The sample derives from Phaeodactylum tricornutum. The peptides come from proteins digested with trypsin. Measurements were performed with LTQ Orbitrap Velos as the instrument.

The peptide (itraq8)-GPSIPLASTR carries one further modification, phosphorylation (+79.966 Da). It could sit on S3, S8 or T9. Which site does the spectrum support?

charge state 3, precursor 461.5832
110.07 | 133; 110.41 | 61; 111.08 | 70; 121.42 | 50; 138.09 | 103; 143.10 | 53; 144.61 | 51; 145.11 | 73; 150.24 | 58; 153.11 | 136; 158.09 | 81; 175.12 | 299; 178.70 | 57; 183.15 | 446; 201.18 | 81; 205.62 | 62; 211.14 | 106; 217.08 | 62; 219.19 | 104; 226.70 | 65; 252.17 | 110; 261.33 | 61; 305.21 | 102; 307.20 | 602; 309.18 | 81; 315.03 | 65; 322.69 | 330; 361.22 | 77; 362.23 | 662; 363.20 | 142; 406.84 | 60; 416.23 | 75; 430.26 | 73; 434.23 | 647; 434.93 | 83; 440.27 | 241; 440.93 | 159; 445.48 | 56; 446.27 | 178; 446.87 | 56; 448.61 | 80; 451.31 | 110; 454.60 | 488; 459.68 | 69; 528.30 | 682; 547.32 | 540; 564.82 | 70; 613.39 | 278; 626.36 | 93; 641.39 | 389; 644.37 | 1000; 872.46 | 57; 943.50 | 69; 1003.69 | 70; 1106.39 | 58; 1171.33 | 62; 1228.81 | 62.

S3 accounts for y4 at 434.23, y5 at 547.32 and y6 at 644.37, which S8 cannot do. Placement on S3 fits y4 at 434.23, y5 at 547.32 and y6 at 644.37; placement on T9 does not. The location is S3: (itraq8)-GPS(ph)IPLASTR.

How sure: 0.99
Fragment ions: y6 644.37 | b3-H3PO4 528.30 | b1 362.23 | y4 434.23 | y5 547.32 | int. IP-CO 183.15 | b4-H3PO4 641.39 | y6++ 322.69 | y1 175.12 | y3 363.20 | int. IP 211.14 | cleaved tag 305.21 | y6-H2O 626.36 | y1-NH3 158.09 | y4-H2O 416.23